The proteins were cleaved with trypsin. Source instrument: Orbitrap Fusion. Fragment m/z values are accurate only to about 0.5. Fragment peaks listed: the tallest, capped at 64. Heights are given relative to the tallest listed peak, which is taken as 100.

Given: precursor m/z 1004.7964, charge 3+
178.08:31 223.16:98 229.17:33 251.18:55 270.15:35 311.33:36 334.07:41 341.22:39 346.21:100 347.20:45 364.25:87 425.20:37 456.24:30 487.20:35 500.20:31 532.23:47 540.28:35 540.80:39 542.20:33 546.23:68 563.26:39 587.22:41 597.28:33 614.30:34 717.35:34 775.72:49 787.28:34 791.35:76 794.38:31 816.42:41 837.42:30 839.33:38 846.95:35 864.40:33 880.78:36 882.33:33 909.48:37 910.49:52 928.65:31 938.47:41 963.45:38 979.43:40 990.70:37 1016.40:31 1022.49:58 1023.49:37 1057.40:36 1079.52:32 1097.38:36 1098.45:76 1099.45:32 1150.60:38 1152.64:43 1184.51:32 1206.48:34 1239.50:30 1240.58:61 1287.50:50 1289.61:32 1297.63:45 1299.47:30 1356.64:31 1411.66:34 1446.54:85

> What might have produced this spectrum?
HIIPAFDDLGM(+15.99)EVIGTGYEFGHGDDYK
Est. probability: 0.99

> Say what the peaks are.
425.20	y3
540.28	y4
597.28	y5
791.35	y7
938.47	y8
1287.50	y11
251.18	b2
364.25	b3
794.38	b7
909.48	b8
1022.49	b9
1079.52	b10
346.21	b3-H2O
223.16	a2
1023.49	b9 iso1

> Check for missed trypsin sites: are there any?
Zero.

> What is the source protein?
Nitrogenase protein alpha chain (nifD, O84929), residues 364 to 390.

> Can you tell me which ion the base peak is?
m/z 346.21, ion b3-H2O, the first 3 residues (HII), charge 1+ after loss of water.

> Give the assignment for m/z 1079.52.
You are looking at b10 at m/z 1079.52, which corresponds to the first 10 residues (HIIPAFDDLG), charge 1+.